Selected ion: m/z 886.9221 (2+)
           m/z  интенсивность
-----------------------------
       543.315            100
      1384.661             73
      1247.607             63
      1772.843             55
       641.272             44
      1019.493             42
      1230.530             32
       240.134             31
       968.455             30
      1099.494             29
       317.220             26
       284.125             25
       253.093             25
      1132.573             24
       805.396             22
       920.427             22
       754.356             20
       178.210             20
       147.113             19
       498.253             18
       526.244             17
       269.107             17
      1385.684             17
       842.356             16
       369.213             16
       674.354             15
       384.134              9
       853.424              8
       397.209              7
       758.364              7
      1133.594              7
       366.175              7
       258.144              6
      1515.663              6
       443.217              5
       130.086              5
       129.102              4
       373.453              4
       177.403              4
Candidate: ASVMHDIVDMMPEGIK (confidence 0.99)
Calculated monoisotopic mass: 1771.8307 Da | Precursor mass error: -0.6 ppm | Cleavages seen: 11 of 15 | Neutral mass: 1771.830 Da
Fragment annotation:
mz,ion
129.102,y1-H2O+
130.086,y1-NH3+
147.113,y1+
240.134,b3-H2O+
253.093,internal HD
258.144,b3+
269.107,internal MH
284.125,internal PEG
317.220,y3+
384.134,internal MHD
397.209,internal PEGI
443.217,internal DIVD
498.253,a5+
526.244,b5+
543.315,y5+
641.272,b6+
674.354,y6+
754.356,b7+
758.364,y13++
805.396,y7+
853.424,b8+
920.427,y8+
968.455,b9+
1019.493,y9+
1099.494,b10+
1132.573,y10+
1230.530,b11+
1247.607,y11+
1384.661,y12+
1772.843,prec+

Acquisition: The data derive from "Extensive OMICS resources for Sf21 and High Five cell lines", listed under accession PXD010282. Species listed for the study: Spodoptera frugiperda and Trichoplusia ni. Recorded for this sample: strain: High Five; material: cells; extract: tryptic peptides, high pH reversed-phase prefractionated; method: MaxQuant Andromeda peak list, HCD FTMS. Proteins were subjected to digestion with trypsin. Note that fragments of known charge are reported as if singly charged.